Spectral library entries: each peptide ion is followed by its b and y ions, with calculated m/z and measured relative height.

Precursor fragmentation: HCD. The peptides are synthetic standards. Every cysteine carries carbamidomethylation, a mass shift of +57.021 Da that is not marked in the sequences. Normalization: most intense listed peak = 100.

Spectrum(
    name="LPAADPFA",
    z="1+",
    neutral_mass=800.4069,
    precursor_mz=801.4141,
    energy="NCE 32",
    data=[
    (211.144,27,"b2"),
    (237.123,16,"y2"),
    (282.181,25,"b3"),
    (334.176,72,"y3"),
    (353.218,12,"b4"),
    (449.203,18,"y4"),
    (468.245,100,"b5"),
    (565.298,2,"b6"),
    (688.330,15,"y7"),
    (712.366,5,"b7")
]
)

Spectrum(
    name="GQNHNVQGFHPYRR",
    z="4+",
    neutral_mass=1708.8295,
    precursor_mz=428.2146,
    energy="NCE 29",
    data=[
    (175.119,20,"y1"),
    (186.087,11,"b2"),
    (296.172,23,"y4++"),
    (325.654,5,"b6++"),
    (364.701,11,"y5++"),
    (438.235,7,"y6++"),
    (466.746,100,"y7++"),
    (470.909,11,"y11+++"),
    (508.924,14,"y12+++"),
    (530.775,48,"y8++"),
    (551.232,12,"b5"),
    (580.310,17,"y9++"),
    (591.336,18,"y4"),
    (637.331,27,"y10++"),
    (650.300,7,"b6")
]
)

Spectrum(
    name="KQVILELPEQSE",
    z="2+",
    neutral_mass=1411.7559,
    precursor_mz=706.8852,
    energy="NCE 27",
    data=[
    (148.060,16,"y1"),
    (235.092,58,"y2"),
    (257.161,3,"b2"),
    (356.229,15,"b3"),
    (363.151,19,"y3"),
    (412.766,2,"b7++"),
    (461.292,3,"b8++"),
    (469.313,27,"b4"),
    (492.194,2,"y4"),
    (525.813,3,"b9++"),
    (582.397,23,"b5"),
    (589.246,100,"y5"),
    (589.843,4,"b10++"),
    (633.359,10,"b11++"),
    (702.330,28,"y6"),
    (711.440,35,"b6"),
    (824.524,89,"b7"),
    (831.373,3,"y7"),
    (921.577,3,"b8"),
    (944.457,4,"y8"),
    (1050.619,16,"b9"),
    (1057.541,1,"y9"),
    (1178.678,15,"b10"),
    (1265.710,1,"b11")
]
)

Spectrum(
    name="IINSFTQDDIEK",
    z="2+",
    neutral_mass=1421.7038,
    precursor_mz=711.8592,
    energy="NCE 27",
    data=[
    (147.113,7,"y1"),
    (227.175,44,"b2"),
    (276.155,8,"y2"),
    (341.218,16,"b3"),
    (389.239,8,"y3"),
    (428.250,7,"b4"),
    (498.238,1,"y8++"),
    (504.266,7,"y4"),
    (575.319,3,"b5"),
    (598.775,9,"y10++"),
    (619.293,11,"y5"),
    (655.317,6,"y11++"),
    (676.366,1,"b6"),
    (747.352,12,"y6"),
    (848.400,57,"y7"),
    (995.468,31,"y8"),
    (1082.500,39,"y9"),
    (1196.543,100,"y10"),
    (1309.627,7,"y11")
]
)

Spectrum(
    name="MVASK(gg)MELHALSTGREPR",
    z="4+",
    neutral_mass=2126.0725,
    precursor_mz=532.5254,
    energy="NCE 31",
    data=[
    (175.119,4,"y1"),
    (231.116,24,"b2"),
    (272.172,36,"y2"),
    (302.153,5,"b3"),
    (375.204,4,"y10+++"),
    (401.214,7,"y3"),
    (412.898,3,"y11+++"),
    (458.254,4,"y8++"),
    (493.773,14,"y9++"),
    (499.593,4,"y13+++"),
    (524.262,2,"b14+++"),
    (562.302,17,"y10++"),
    (580.305,27,"y14+++"),
    (609.316,51,"y15+++"),
    (618.844,13,"y11++"),
    (632.995,100,"y16+++"),
    (666.018,18,"y17+++"),
    (683.365,34,"y12++"),
    (715.385,2,"y6"),
    (748.886,69,"y13++"),
    (869.954,9,"y14++"),
    (913.471,9,"y15++")
]
)